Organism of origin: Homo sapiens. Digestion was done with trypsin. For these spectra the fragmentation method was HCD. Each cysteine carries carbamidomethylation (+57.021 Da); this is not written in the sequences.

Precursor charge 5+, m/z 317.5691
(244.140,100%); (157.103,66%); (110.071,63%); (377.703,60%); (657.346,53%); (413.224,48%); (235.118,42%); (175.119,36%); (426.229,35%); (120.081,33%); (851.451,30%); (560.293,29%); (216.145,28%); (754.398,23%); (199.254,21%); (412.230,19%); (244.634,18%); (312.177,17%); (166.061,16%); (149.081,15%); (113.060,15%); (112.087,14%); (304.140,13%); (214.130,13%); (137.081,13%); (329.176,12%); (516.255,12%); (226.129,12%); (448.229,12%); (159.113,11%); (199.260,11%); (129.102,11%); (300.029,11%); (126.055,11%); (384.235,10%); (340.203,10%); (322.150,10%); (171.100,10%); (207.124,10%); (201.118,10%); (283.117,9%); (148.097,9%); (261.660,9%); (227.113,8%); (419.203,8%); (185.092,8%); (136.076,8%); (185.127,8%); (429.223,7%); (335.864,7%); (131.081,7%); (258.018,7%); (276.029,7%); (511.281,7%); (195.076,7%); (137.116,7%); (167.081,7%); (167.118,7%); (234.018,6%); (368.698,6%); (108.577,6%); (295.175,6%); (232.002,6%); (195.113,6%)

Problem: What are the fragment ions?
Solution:
175.119 y1
312.177 y2
413.224 y3
560.293 y4
657.346 y5
329.176 y5^2
754.398 y6
377.703 y6^2
851.451 y7
426.229 y7^2
244.140 b2
171.100 b3^2
412.230 b4
368.698 y6-H2O^2
226.129 b2-H2O
227.113 b2-NH3
216.145 a2
384.235 a4
167.081 int SP-H2O
167.118 int PP-CO
185.092 int SP
195.113 int PP
207.124 int PH-CO
235.118 int PH
304.140 int SPH-H2O
322.150 int SPH
419.203 int SPHP
429.223 int PHPP
110.071 H immonium
112.087 R-NH3 immonium
120.081 F immonium

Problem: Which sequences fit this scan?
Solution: RSPASPHPPPFTHR 99%